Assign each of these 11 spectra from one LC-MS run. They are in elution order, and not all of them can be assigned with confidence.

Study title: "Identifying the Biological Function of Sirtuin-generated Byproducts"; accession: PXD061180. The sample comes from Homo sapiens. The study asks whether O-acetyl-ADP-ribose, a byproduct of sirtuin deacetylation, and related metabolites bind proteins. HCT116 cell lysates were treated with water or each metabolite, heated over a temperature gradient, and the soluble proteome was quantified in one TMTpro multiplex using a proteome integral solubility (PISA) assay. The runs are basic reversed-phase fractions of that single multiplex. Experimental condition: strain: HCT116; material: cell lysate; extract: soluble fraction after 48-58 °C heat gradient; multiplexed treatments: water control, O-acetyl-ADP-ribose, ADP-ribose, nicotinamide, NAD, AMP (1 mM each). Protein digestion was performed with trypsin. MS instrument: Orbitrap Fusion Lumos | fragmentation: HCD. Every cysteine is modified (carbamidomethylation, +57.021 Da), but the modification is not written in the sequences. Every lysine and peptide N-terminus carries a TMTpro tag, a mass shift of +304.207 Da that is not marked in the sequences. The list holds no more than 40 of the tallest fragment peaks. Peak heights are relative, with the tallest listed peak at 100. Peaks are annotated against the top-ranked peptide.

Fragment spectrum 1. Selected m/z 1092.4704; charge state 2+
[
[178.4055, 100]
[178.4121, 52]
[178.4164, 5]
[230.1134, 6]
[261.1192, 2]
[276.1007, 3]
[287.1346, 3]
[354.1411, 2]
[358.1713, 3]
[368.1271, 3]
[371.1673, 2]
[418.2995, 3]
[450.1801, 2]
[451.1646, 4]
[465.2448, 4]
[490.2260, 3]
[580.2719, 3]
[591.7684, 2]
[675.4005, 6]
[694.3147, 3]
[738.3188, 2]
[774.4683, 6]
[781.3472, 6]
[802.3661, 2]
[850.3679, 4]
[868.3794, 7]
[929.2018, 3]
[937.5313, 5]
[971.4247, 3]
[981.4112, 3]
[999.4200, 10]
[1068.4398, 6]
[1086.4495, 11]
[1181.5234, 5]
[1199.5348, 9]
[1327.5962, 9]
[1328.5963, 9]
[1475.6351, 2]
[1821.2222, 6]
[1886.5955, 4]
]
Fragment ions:
261.12,y3
287.13,int. TQG
358.17,int. TQGA
368.13,int. M(+15.99)GY
371.17,y4-H2O
465.24,b1
490.23,y5
580.27,b2
694.31,b3
781.35,b4
850.37,b5-H2O
868.38,b5
971.42,a6
981.41,b6-H2O
999.42,b6
1068.44,b7-H2O
1086.45,b7
1181.52,b8-H2O
1199.53,b8
1327.60,b9
1328.60,b9+i
Possible identities:
  CDNSSMSLQM(+15.99)GYTQGAN	confident
Formula: C80[13C]7H139N23[15N]2O34S3; Neutral mass: 2182.926 Da; Order not fixed by the main ion series: M10-Y12, T13-Q14, G15-N17

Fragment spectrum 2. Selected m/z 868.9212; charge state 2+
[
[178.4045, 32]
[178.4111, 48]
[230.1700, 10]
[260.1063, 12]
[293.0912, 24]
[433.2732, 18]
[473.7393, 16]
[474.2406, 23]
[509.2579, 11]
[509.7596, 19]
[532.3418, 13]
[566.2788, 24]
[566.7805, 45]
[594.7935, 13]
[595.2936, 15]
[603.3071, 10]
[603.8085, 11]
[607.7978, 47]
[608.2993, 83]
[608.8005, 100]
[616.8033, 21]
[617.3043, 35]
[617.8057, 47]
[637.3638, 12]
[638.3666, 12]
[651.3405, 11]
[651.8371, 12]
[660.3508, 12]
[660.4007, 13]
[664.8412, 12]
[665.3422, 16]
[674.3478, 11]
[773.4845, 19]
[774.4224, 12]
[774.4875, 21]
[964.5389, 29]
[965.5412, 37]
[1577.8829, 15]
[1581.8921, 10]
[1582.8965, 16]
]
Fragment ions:
293.09,y2
473.74,b6²⁺
474.24,int. TIVC
509.26,b7²⁺
566.28,b8²⁺
607.80,b9-H2O²⁺
616.80,b9²⁺
637.36,b3
774.42,b4
Possible identities:
  FNAHGDANTIVCN	confident
Formula: C67[13C]7H114N20[15N]2O24S; Neutral mass: 1735.828 Da; Order not fixed by the main ion series: F1-A3, G5-D6, I10-V11, C12-N13

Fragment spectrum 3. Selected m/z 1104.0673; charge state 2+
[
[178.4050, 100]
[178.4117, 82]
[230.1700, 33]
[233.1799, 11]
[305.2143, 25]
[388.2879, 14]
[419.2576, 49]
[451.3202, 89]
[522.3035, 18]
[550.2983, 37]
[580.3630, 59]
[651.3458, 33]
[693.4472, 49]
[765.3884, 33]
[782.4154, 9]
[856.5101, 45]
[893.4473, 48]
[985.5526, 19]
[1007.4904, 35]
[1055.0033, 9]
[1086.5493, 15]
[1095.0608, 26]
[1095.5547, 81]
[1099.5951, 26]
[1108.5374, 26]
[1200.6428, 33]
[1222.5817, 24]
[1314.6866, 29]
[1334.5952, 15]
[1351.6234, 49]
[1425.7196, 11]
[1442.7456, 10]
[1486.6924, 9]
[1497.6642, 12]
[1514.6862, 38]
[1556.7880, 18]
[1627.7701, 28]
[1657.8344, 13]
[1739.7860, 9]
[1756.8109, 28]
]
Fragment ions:
305.21,whole tag
419.26,b1
451.32,y1
522.30,a2
550.30,b2
580.36,y2
651.35,b3
693.45,y3
765.39,b4
856.51,y4
893.45,b5
985.55,y5
1007.49,b6
1095.06,prec-H2O²⁺
1095.55,prec-NH3²⁺
1099.60,y6
1108.54,b7
1200.64,y7
1222.58,b8
1314.69,y8
1334.60,b9-NH3
1351.62,b9
1425.72,y9-NH3
1442.75,y9
1486.69,a10
1497.66,b10-NH3
1514.69,b10
1556.79,y10
1627.77,b11
1657.83,y11
1739.79,b12-NH3
1756.81,b12
Possible identities:
  NMTNQNTNEYLEK	confident
Formula: C81[13C]14H153N21[15N]4O32S; Neutral mass: 2206.120 Da; Order not fixed by the main ion series: none

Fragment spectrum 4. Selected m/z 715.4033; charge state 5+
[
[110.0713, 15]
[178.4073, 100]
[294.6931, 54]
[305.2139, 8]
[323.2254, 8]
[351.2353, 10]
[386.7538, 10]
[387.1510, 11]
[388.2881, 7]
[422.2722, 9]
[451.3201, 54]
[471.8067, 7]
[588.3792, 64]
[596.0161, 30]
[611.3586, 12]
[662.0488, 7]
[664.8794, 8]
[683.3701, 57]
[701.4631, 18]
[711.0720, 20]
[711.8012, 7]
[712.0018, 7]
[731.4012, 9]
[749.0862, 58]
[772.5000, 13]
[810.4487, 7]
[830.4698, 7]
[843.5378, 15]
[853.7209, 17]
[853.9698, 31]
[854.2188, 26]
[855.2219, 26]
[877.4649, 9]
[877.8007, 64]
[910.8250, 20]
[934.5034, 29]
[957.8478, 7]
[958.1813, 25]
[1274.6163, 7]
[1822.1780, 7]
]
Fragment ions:
110.07,immonium H
294.69,y2²⁺
305.21,whole tag
351.24,y3²⁺
386.75,y4²⁺
387.15,int. PSSD
422.27,y5²⁺
451.32,y1
471.81,y6²⁺
588.38,y2
664.88,y10²⁺
683.37,y16³⁺
701.46,y3
772.50,y4
843.54,y5
Possible identities:
  SSKGGPGSAVSPYPTFNPSSDVAALHK selected as M+2	fairly confident
Formula: C141[13C]21H255N35[15N]6O48; Neutral mass: 3571.980 Da (M+2 peak); Order not fixed by the main ion series: S1-S11, P12-N17, P18-D21

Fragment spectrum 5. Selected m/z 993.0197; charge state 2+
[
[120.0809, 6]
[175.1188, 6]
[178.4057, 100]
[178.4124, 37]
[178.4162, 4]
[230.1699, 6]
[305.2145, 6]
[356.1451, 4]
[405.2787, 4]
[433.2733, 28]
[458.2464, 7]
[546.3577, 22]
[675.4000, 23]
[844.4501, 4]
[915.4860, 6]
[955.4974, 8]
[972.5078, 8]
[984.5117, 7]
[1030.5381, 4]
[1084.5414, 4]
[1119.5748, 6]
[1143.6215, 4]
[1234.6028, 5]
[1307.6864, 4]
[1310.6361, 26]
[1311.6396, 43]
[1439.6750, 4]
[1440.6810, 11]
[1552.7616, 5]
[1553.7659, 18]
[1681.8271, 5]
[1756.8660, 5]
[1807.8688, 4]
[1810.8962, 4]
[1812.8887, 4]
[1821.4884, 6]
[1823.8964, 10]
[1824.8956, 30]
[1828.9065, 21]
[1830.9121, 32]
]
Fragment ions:
120.08,immonium F
175.12,y1
305.21,whole tag
356.15,int. EPE
405.28,a1
433.27,b1
546.36,b2
675.40,b3
955.50,y7
984.51,prec-NH3²⁺
1030.54,b6
1084.54,y8
1143.62,b7
1310.64,y10
1439.68,y11
1552.76,y12
Possible identities:
  QLEPEELYQTFQR	confident
Formula: C83[13C]7H138N20[15N]2O28; Neutral mass: 1984.025 Da; Order not fixed by the main ion series: P4-E5, Y8-Q12

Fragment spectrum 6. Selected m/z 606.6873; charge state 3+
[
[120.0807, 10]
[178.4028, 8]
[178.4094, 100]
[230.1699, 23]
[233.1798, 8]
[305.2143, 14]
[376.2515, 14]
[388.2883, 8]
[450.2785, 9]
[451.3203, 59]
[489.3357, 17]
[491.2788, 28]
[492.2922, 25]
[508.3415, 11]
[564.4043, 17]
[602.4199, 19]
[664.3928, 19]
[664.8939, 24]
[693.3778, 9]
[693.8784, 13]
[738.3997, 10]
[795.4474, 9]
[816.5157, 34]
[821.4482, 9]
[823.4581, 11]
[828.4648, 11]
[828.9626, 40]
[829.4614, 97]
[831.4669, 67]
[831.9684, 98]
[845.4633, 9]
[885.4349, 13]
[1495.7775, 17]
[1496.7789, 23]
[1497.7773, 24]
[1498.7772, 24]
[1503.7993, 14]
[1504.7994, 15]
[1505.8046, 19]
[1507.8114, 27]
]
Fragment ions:
305.21,whole tag
376.25,b1
450.28,y5²⁺
451.32,y1
491.28,b2
564.40,y2
664.39,y9²⁺
664.89,y9²⁺+i
Possible identities:
  ADVLSEEAILK and a sodium ion in place of a proton (+21.982 Da), position not fixed by the fragments	tentative
Neutral mass: 1817.040 Da

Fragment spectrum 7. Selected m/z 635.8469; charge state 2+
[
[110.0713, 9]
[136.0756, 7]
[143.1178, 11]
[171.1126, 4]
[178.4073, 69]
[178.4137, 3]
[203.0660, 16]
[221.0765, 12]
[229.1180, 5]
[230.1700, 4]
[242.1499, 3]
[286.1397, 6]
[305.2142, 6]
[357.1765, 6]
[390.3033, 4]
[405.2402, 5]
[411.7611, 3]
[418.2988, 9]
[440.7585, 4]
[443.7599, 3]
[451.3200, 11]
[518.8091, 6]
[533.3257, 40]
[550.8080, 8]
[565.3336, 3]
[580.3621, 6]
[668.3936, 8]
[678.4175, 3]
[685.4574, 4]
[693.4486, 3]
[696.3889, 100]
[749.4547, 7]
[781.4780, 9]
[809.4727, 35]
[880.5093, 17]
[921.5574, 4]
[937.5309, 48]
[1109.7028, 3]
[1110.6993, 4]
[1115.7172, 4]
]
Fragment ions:
136.08,immonium Y
143.12,int. GL-CO
171.11,int. GL
203.07,y2-H2O
221.08,y2
229.12,int. LD
242.15,int. IAG
286.14,int. GLD
305.21,whole tag
357.18,int. AGLD
390.30,a1
418.30,b1
533.33,b2
668.39,a3
696.39,b3
781.48,a4
809.47,b4
880.51,b5
937.53,b6
Possible identities:
  IDYIAGLDS	confident
Formula: C51[13C]7H92N10[15N]2O19; Neutral mass: 1269.679 Da; Order not fixed by the main ion series: D8-S9

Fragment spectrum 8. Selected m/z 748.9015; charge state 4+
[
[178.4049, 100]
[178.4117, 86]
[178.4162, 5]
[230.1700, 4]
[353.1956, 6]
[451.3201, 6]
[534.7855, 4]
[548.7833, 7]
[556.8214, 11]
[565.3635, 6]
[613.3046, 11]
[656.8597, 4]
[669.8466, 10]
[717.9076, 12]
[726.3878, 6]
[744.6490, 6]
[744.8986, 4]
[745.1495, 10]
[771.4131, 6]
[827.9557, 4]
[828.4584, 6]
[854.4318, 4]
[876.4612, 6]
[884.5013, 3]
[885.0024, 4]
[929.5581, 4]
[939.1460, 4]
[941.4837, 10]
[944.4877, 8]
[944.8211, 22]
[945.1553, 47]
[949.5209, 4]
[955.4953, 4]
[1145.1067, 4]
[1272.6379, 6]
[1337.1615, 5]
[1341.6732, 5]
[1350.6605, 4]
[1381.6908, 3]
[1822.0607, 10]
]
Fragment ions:
353.20,b3²⁺
451.32,y1
548.78,b6²⁺
565.36,y2
613.30,b7²⁺
656.86,y9²⁺
669.85,b8²⁺
726.39,b9²⁺
744.65,prec-NH3⁴⁺
744.90,prec-NH3⁴⁺+i
745.15,prec-NH3⁴⁺+2i
771.41,y11²⁺
827.96,y12²⁺
828.46,y12²⁺+i
876.46,b12²⁺
884.50,y13²⁺
885.00,y13²⁺+i
Possible identities:
  ERDVYEELLTQAEIQGNINK with a sodium ion in place of a proton (+21.982 Da); the site is not settled	tentative
Neutral mass: 2991.577 Da

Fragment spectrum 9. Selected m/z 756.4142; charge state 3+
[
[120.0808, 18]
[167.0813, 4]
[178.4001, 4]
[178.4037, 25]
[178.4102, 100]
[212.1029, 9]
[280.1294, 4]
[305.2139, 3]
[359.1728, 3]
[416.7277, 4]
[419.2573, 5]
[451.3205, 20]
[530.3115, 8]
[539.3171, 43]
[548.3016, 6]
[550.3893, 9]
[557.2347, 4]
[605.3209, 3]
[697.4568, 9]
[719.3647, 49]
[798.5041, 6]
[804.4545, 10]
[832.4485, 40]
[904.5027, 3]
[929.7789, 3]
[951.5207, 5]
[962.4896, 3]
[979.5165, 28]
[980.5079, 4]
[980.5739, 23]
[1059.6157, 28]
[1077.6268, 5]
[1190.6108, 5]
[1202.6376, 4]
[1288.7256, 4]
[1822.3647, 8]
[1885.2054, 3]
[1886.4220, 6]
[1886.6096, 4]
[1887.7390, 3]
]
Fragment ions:
120.08,immonium F
212.10,int. PN
280.13,int. PE(-18.01)A
305.21,whole tag
359.17,int. FPN
419.26,b1
451.32,y1
530.31,y7-H2O²⁺
539.32,y7²⁺
548.30,b2
550.39,y2
605.32,b3
697.46,y3
719.36,b4
798.50,y4
804.45,a5
832.45,b5
951.52,a6
962.49,b6-NH3
979.52,b6
980.57,y6
1059.62,y7-H2O
1077.63,y7
1190.61,b8
1288.73,y9
Possible identities:
  NEGNIFPNPE(-18.01)ATFVK	fairly confident
Formula: C92[13C]14H161N21[15N]4O29; Neutral mass: 2266.221 Da; Order not fixed by the main ion series: P7-N8, E10-A11

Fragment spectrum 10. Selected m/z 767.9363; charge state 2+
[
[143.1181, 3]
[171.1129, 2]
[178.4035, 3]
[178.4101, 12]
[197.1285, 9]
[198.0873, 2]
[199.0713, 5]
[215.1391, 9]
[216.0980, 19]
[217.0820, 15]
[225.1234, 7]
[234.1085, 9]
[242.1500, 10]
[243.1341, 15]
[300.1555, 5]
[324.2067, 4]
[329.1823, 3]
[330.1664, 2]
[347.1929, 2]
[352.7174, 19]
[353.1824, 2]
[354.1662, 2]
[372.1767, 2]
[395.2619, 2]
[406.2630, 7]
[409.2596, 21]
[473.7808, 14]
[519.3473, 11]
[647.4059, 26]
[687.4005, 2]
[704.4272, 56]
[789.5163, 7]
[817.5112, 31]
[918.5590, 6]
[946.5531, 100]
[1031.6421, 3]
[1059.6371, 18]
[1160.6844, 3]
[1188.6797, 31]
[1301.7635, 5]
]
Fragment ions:
143.12,int. GL-CO
171.11,int. GL
215.14,int. LE-CO
216.10,y2-H2O
217.08,y2-NH3
225.12,int. LE-H2O
234.11,y2
242.15,int. LQ
243.13,int. LE
300.16,int. GLE
329.18,y3-H2O
330.17,y3-NH3
347.19,y3
354.17,int. EIE-H2O
372.18,int. EIE
406.26,b1
519.35,b2
647.41,b3
687.40,b4-NH3
704.43,b4
789.52,a5
817.51,b5
918.56,a6
946.55,b6
1031.64,a7
1059.64,b7
1160.68,a8
1188.68,b8
1301.76,b9
Possible identities:
  TLQGLEIELQS	fairly confident
  TIQGLEIELQS	doubtful
Leucine and isoleucine cannot be told apart here.
Formula: C61[13C]7H116N14[15N]2O23; Neutral mass: 1533.858 Da; Order not fixed by the main ion series: Q10-S11

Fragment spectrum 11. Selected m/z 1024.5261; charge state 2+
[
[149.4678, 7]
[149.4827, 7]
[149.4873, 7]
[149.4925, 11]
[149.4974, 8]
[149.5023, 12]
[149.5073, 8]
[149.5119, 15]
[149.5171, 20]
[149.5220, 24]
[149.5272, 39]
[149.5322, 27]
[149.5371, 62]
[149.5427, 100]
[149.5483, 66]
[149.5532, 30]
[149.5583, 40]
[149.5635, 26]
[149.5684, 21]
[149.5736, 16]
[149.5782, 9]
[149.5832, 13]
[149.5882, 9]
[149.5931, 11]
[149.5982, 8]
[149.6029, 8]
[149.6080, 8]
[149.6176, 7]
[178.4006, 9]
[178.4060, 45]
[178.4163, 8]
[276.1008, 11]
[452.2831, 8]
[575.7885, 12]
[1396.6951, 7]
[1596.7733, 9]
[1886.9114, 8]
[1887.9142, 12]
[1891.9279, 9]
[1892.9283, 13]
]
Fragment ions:
452.28,b1
1396.70,y12
1596.77,y14
Possible identities:
  FAELTYTLATEEAER	tentative
Neutral mass: 2047.038 Da